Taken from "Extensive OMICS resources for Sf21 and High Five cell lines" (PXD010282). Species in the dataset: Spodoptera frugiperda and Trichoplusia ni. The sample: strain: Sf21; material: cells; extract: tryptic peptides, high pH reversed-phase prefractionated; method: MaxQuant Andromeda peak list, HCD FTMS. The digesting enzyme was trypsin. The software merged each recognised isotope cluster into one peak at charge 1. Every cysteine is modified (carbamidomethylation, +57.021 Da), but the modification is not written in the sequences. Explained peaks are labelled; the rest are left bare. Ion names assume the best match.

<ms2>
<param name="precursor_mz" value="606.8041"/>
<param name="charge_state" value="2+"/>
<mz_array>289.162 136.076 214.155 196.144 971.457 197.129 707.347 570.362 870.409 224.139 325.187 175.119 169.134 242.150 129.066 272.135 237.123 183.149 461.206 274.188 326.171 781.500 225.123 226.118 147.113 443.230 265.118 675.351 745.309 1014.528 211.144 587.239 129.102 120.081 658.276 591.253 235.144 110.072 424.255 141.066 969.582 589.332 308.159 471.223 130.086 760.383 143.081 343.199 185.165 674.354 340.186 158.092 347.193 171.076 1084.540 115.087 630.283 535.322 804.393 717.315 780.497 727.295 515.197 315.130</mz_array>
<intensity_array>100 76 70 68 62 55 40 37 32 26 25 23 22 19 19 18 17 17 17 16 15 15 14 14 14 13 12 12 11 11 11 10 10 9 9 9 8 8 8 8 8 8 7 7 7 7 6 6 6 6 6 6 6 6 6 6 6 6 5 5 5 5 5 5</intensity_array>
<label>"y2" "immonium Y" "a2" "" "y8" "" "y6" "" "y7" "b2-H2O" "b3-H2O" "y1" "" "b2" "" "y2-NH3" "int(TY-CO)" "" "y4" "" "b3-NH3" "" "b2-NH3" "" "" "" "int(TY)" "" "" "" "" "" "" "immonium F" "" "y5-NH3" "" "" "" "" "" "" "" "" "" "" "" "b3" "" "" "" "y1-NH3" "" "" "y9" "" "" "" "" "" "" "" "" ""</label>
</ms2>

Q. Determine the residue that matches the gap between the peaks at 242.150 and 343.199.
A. Spacing 101.049 -> threonine (T), residue mass 101.048.

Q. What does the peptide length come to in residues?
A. 10 residues in total.

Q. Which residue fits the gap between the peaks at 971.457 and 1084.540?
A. A difference of 113.083 is observed; it matches leucine or isoleucine (L/I), residue mass 113.084.

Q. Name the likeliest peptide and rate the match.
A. {"QLTYVFGDNR": 0.99}

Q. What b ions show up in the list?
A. b2 and b3.